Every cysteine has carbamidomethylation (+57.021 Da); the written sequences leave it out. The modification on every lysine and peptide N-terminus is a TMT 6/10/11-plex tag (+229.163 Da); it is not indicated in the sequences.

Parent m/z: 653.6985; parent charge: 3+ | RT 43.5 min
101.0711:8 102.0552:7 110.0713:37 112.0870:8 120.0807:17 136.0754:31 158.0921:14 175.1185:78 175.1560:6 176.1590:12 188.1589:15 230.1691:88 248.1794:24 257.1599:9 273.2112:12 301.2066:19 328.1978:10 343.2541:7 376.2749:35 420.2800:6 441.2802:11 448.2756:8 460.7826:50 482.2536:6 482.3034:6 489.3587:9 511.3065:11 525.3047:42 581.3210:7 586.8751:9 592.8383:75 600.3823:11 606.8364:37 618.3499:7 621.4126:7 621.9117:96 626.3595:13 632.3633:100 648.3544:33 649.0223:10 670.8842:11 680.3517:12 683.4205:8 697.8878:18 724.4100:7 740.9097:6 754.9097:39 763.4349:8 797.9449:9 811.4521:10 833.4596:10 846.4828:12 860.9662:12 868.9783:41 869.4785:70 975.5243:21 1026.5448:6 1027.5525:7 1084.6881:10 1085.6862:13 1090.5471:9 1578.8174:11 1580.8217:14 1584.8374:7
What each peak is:
* 175.1185 = y_1 +R
* 600.3823 = y_5
* 301.2066 = b_1 +A
* 448.2756 = b_2 +F
* 460.7826 = b_4^2 +KD
* 525.3047 = b_5^2 +E
* 606.8364 = b_6^2 +Y
* 680.3517 = b_7^2 +M(ox)
* 158.0921 = y_1-NH3
* 257.1599 = y_2-NH3
* 683.4205 = y_6-CH4SO
* 846.4828 = y_7-CH4SO
* 975.5243 = y_8-CH4SO
* 1090.5471 = y_9-CH4SO
* 273.2112 = a_1
* 420.2800 = a_2
* 632.3633 = p-CH4SO^3
* 102.0552 = imm(E)
* 112.0870 = imm(R-NH3)
* 120.0807 = imm(F)
* 136.0754 = imm(Y)
* 230.1691 = intact tag
Proposed peptide: AFKDEYM(ox)VNLVR (confident, 99%)
PTMs: oxidation on M7
Calculated mass: 1958.0701 Da
Precursor mass error: +1.8 ppm
Backbone bonds with an ion: 7 of 11
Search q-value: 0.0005
Protein: Large ribosomal subunit protein mL39 (MRPL39, Q9NYK5)
Protein's organism: Homo sapiens
Observed mass: 1958.074 Da

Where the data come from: The sample was prepared from Homo sapiens. The study asks what the histone methyltransferase KMT9 does in lung cancer cells. A549 lung adenocarcinoma cells were transfected with control siRNA or siRNA against KMT9alpha (4 replicates each), and proteomes were compared by TMT multiplexing alongside RNA-Seq and functional assays. Proteins were cut into peptides with trypsin. Peptides were fragmented with HCD and the spectra were recorded on Q Exactive.